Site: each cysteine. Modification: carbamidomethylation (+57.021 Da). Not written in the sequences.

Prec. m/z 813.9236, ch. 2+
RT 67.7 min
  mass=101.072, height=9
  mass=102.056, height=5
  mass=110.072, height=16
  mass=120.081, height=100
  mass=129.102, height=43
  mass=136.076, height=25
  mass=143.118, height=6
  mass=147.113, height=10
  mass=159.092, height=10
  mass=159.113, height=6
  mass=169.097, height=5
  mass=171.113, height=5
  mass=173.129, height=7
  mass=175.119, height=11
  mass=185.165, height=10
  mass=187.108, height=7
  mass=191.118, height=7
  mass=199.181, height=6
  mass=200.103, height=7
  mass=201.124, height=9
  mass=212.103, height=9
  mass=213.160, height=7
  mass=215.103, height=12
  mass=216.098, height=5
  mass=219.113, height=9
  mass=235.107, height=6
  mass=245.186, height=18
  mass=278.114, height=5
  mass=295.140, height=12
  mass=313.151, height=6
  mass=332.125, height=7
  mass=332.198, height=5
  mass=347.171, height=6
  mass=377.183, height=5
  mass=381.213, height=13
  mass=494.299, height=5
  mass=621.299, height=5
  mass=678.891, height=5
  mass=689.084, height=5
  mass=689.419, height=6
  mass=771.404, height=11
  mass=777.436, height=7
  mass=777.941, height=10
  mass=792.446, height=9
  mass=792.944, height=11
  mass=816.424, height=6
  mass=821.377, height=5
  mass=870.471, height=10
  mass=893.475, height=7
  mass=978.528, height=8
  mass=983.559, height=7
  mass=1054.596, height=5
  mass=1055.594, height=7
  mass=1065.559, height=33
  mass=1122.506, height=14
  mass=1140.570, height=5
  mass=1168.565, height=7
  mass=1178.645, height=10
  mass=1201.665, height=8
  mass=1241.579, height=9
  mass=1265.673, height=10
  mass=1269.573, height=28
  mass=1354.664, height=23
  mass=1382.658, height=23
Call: VDFSLSSDRDFILL
Estimated confidence: confident
PTMs: none; Explained intensity: 41%; Bonds covered: 8 of 13; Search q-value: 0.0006; Observed mass: 1625.833 Da; Peptide ends: one end was not made by the enzyme
Peak labels:
Imm-F	120.081
y9	1065.559
b11	1269.573
b12	1382.658
a12	1354.664
y2	245.186
b10	1122.506
b2	215.103
y11	1265.673
y10	1178.645
a11	1241.579
y8	978.528
a2	187.108

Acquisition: Protease: trypsin. Measured on Q Exactive HF-X.